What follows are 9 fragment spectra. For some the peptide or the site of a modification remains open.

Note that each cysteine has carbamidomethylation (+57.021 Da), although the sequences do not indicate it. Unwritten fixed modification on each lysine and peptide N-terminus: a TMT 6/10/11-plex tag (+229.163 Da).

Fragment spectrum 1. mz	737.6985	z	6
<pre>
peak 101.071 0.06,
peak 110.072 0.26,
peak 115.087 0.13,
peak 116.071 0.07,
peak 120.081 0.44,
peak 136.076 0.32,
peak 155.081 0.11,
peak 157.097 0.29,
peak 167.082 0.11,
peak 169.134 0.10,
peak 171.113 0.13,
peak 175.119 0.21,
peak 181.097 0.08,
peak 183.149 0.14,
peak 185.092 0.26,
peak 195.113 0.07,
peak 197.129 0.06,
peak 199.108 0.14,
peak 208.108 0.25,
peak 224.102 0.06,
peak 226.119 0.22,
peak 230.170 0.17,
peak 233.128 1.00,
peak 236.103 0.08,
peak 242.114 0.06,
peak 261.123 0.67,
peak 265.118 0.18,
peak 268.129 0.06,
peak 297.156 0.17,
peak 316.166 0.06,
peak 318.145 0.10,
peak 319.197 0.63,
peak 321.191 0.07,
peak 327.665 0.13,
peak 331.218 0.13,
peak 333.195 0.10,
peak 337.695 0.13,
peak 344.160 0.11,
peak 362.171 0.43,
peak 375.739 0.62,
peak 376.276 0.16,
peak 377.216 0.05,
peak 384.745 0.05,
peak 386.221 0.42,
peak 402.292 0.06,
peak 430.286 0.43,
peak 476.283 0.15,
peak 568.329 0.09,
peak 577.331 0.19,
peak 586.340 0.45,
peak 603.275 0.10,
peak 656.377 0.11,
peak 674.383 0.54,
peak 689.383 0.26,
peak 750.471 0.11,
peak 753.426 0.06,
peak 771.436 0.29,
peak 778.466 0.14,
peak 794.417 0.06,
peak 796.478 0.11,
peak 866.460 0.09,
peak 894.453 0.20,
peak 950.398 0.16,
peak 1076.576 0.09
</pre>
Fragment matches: nothing assigned
Assignment: unidentified
Precursor neutral mass: 4420.147 Da

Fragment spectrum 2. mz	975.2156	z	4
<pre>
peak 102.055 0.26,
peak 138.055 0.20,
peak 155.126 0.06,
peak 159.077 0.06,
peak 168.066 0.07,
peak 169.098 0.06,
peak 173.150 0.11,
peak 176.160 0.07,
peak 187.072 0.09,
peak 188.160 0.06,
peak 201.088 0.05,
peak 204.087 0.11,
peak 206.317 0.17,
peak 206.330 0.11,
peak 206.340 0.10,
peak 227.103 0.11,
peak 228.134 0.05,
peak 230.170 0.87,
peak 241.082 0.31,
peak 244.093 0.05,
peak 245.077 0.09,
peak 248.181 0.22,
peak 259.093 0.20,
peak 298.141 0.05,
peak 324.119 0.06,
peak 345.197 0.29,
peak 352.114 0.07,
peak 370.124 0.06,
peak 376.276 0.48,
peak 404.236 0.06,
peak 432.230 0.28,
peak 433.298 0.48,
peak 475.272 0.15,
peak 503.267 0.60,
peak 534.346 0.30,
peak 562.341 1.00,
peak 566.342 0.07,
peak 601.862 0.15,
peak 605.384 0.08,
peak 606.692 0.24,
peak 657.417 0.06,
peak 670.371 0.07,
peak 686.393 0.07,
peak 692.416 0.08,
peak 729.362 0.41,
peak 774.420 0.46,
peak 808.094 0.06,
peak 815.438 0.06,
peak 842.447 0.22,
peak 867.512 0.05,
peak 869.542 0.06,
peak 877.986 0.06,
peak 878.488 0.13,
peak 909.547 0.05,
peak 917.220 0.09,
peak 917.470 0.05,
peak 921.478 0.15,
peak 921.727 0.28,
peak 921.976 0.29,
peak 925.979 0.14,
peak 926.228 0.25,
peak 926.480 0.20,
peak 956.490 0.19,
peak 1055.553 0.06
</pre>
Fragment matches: nothing assigned
Assignment: unidentified
Precursor neutral mass: 3896.833 Da

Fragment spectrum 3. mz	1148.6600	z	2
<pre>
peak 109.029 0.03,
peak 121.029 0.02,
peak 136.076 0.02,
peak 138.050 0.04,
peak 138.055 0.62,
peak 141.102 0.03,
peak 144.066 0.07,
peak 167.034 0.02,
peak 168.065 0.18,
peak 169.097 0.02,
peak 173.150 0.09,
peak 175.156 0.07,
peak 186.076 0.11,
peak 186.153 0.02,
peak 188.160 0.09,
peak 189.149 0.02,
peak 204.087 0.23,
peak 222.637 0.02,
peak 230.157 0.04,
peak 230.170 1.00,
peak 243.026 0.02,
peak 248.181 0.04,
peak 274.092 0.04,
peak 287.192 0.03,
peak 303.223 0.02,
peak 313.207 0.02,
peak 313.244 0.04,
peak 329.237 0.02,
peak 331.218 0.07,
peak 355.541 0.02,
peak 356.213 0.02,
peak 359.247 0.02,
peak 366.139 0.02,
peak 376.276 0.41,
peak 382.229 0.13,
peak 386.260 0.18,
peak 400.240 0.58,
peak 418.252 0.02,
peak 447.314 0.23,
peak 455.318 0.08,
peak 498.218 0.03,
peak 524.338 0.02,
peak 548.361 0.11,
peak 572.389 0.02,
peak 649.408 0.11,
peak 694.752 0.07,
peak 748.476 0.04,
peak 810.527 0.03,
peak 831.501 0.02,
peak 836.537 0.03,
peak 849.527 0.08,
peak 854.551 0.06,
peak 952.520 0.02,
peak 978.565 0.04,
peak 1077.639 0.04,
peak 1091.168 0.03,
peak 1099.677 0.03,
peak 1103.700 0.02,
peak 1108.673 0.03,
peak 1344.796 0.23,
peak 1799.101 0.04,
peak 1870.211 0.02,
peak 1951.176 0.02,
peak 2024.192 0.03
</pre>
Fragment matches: y1 376.276, y2 447.314, y3 548.361, y4 649.408, y5 748.476, y6 849.527, y7 978.565, y8 1077.639, y11 1344.796, y13 1799.101, b1 331.218, b2 498.218, b4 952.520, y1-NH3 359.247, b2-H3PO4 400.240, b4-H3PO4 854.551, a1 303.223, prec-H3PO4++ 1099.677, tag ion 230.170
Assignment: TS[+79.9663]PKPAVVETVTTAK, probability 99%
Protein match: Methionine--tRNA ligase, cytoplasmic (MARS1, P56192)
Organism: Homo sapiens
Precursor neutral mass: 2295.305 Da

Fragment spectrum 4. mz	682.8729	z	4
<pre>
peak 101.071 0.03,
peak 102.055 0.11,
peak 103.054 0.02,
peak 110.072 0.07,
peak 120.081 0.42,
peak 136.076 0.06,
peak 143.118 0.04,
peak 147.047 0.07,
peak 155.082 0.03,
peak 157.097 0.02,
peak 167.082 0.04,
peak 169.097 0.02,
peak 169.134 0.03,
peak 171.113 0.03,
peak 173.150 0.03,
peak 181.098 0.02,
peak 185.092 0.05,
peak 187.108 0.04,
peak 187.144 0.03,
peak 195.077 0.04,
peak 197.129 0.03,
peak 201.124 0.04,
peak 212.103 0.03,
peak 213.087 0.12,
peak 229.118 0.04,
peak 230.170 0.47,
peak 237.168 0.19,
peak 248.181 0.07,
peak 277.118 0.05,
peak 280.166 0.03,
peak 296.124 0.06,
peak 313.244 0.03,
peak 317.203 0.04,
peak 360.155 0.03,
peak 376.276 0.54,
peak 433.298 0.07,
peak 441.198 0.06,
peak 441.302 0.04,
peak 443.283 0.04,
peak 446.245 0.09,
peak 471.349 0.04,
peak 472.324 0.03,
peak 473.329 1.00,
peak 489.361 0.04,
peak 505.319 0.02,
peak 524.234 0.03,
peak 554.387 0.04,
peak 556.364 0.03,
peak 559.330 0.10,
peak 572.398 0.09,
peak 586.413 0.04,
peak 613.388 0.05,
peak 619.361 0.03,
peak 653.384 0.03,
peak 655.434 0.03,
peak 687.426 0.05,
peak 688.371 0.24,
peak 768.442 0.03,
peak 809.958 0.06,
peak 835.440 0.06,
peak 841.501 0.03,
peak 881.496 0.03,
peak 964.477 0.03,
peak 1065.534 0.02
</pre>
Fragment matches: y1 376.276, y2 473.329, y2++ 237.168, y3 572.398, y4 687.426, b1 317.203, b2 446.245, b3 559.330, b4 688.371, b5 835.440, b6 964.477, b7 1065.534, b9++ 768.442, y3-H2O 554.387, b10-H3PO4++ 809.958, int(VP-CO) 169.134, int(PD-CO) 185.092, int(VP) 197.129, int(DI-CO) 201.124, int(PD) 213.087, int(DI) 229.118, int(EF) 277.118, int(PDID) 441.198, int(LK) 471.349, Imm-E 102.055, Imm-F 120.081, tag ion 230.170
Assignment: SELEFETLKT[+79.9663]PDIDVPK, probability 98%
Protein match: WD repeat-containing protein 44 (WDR44, Q5JSH3)
Organism: Homo sapiens
Precursor neutral mass: 2727.462 Da

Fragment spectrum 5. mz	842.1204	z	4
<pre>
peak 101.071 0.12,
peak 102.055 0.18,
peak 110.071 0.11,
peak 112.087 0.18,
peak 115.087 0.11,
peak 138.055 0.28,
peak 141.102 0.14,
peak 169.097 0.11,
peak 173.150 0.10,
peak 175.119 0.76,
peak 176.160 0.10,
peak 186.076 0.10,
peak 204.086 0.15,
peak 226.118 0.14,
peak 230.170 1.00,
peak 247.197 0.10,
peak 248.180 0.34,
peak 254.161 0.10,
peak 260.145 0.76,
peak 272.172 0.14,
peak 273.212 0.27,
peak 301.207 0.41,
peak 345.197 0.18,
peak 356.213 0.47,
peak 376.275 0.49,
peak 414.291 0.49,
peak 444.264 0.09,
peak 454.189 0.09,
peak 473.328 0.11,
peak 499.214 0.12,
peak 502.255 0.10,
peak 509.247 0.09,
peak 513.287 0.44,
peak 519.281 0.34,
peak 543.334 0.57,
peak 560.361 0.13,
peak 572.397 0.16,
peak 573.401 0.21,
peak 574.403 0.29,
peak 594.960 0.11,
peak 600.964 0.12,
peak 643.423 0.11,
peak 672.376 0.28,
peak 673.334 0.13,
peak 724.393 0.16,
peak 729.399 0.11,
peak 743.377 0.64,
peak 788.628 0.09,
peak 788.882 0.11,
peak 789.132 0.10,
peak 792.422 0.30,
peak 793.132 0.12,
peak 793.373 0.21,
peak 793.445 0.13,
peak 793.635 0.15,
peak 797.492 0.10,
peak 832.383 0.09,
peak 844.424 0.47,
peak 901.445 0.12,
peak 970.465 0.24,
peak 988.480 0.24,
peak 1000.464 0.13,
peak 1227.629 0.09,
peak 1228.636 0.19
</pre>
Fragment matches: nothing assigned
Assignment: unknown
Precursor neutral mass: 3364.452 Da

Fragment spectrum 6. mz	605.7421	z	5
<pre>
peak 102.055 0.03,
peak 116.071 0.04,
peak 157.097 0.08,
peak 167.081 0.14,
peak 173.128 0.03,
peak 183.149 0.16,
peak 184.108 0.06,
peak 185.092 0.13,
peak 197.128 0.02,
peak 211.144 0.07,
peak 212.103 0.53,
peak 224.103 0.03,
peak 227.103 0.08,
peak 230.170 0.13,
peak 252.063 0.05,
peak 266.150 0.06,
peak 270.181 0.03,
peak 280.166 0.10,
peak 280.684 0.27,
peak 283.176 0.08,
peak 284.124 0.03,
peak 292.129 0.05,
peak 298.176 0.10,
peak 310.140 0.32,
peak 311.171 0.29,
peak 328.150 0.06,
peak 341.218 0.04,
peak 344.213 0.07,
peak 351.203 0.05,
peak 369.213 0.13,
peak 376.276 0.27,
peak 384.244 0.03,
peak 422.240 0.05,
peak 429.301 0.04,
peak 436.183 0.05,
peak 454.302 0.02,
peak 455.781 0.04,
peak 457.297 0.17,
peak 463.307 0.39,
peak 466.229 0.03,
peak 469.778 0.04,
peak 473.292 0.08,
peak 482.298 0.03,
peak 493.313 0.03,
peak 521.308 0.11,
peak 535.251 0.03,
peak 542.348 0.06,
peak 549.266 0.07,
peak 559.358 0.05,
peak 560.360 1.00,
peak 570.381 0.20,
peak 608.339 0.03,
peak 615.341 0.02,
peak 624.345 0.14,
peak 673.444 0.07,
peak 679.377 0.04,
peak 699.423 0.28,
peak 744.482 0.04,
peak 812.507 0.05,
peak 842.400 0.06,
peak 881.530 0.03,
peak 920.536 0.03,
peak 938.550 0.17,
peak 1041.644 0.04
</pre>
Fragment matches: nothing assigned
Assignment: no peptide assigned
Precursor neutral mass: 3023.674 Da

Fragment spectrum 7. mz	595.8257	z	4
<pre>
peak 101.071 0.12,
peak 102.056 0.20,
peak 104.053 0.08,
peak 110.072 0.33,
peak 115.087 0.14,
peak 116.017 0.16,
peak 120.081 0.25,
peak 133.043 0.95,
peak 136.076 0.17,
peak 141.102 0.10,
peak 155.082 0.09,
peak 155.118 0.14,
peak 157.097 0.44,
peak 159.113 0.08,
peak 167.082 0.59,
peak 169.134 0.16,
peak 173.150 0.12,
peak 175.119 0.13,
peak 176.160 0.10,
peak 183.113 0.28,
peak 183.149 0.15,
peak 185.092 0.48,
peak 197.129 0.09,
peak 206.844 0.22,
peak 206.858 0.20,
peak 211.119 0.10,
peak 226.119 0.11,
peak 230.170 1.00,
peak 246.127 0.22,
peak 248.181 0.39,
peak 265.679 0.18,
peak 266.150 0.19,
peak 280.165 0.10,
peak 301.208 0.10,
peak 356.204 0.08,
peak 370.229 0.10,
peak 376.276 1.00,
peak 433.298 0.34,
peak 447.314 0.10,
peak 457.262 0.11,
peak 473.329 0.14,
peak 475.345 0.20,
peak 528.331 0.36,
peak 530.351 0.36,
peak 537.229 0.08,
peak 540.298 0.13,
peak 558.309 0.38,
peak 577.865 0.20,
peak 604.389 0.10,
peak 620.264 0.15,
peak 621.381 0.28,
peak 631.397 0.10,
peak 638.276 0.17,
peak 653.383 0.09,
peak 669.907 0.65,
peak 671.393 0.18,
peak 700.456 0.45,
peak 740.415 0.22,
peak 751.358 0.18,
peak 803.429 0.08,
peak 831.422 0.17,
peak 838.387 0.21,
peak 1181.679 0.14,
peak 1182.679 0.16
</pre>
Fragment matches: y1 376.276, y2 475.345, y4 700.456, y8++ 528.331, y9++ 577.865, y10++ 621.381, y11++ 669.907, b2-H3PO4 370.229, b3-H3PO4 457.262, b3-H2O 537.229, b4-H3PO4 558.309, b4-H2O 638.276, b5-H3PO4 671.393, b5-H2O 751.358, b6-H3PO4 831.422, int(GAAR) 356.204, Imm-Q 101.071, Imm-C(cam) 133.043, tag ion 230.170
Assignment: S[+79.9663]ASTLCLPSVGAARPQVK, probability 85%; alternatively SAS[+79.9663]TLCLPSVGAARPQVK, probability 15%
Precursor neutral mass: 2379.274 Da

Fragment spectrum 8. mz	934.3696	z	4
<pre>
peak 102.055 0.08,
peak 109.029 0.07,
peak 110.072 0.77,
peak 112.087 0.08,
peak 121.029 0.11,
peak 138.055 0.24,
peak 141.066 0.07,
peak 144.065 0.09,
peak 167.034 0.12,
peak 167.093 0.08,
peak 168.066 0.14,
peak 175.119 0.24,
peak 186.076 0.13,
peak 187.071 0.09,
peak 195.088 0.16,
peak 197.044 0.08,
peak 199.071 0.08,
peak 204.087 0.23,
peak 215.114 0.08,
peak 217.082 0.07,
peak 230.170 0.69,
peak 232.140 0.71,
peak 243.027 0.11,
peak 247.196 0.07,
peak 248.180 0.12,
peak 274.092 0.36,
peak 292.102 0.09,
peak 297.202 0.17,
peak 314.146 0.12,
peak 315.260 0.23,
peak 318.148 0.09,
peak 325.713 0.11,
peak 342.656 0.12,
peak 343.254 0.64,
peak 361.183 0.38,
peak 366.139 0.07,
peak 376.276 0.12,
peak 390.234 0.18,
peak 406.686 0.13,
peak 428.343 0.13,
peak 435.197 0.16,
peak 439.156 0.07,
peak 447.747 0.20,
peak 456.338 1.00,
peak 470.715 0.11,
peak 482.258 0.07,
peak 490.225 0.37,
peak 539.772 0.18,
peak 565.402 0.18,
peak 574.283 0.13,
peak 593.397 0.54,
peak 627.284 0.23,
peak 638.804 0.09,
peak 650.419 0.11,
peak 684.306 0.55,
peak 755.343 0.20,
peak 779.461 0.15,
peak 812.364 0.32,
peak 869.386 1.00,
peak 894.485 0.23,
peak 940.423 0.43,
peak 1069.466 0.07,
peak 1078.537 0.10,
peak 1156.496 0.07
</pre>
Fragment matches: nothing assigned
Assignment: no reliable match
Precursor neutral mass: 3733.449 Da

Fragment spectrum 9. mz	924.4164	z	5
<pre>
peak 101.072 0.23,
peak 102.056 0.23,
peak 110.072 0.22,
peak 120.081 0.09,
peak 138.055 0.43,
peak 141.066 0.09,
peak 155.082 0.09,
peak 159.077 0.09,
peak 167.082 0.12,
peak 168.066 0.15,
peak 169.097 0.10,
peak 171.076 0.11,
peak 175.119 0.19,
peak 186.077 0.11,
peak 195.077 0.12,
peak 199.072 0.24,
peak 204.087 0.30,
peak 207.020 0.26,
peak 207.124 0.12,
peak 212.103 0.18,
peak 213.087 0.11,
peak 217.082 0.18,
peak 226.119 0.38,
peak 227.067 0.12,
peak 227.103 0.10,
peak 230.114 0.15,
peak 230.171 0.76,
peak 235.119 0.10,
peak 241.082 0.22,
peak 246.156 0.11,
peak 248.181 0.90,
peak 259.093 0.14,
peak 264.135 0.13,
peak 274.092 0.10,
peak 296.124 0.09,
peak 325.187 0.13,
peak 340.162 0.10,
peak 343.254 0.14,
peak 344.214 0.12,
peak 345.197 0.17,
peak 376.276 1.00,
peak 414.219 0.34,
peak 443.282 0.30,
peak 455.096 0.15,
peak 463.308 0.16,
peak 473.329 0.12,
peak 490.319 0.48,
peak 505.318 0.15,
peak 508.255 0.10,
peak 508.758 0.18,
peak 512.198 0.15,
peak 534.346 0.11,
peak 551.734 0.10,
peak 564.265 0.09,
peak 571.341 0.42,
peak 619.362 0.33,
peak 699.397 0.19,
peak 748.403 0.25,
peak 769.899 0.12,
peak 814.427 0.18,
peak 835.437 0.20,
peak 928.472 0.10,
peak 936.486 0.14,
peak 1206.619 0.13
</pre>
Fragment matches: nothing assigned
Assignment: no reliable match
Precursor neutral mass: 4617.046 Da

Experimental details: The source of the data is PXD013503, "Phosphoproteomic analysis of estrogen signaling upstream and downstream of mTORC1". Material from Homo sapiens was analysed. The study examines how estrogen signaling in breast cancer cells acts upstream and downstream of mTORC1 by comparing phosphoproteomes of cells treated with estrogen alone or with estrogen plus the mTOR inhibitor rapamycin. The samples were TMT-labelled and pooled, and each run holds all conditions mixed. The data come from Q Exactive.